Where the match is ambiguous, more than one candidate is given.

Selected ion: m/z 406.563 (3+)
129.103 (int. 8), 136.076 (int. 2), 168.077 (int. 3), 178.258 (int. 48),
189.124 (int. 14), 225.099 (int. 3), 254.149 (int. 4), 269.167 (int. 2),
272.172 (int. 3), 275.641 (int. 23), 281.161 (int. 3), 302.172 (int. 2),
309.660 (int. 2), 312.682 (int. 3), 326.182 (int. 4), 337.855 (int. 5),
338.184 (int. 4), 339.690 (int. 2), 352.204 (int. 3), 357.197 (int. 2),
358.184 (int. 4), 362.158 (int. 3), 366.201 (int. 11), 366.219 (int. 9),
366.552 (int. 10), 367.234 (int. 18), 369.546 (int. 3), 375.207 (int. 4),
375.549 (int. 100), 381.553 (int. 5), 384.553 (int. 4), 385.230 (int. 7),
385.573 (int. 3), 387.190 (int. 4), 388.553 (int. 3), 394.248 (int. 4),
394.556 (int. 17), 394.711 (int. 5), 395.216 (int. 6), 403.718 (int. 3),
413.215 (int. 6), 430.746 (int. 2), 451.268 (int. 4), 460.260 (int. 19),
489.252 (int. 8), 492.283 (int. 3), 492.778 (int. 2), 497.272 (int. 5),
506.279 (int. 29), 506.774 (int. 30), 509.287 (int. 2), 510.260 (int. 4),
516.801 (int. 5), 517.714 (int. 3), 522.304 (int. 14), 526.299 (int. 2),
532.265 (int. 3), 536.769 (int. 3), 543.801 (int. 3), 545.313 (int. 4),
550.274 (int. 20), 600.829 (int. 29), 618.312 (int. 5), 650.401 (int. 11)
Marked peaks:
y2 +LG 189.124
y3 +H 326.182
y4 +S 413.215
y5 +H 550.274
y5++ 275.641
y6++ +K 339.690
y7++ +A 375.207
y8++ +G 403.718
y9++ +I 460.260
y10++ +I 516.801
y11++ +G 545.313
y5-H2O 532.265
y7-H2O++ 366.201
y8-H2O++ 394.711
b2-H2O 168.077
b3-H2O 281.161
b4-H2O 394.248
b5-H2O 451.268
b6-H2O 522.304
b7-H2O 650.401
b10-H2O++ 506.279
b10-NH3++ 506.774
int SHL 338.184
int HSH 362.158
Peptide: QGIIGAKHSHLG - firm
Mods: none
Molecular formula: C53H88N18O15
Bonds covered: 10 of 11
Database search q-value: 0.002
From protein: Stomatin (STOM, P27105)
Precursor neutral mass: 1216.667 Da
Residues the ladder does not order: L11-G12

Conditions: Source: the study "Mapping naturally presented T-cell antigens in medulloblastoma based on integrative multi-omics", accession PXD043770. The analysed material came from Homo sapiens. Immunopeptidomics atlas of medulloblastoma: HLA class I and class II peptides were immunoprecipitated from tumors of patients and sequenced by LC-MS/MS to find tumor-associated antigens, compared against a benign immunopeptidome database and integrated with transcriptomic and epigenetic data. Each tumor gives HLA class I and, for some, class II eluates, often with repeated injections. Sample conditions: material: brain tumor tissue; clinical group: medulloblastoma; extract: HLA class I immunoprecipitation (W6/32). The spectra come from peptides that were not subjected to protease digestion. Acquisition: CID on Orbitrap Fusion Lumos.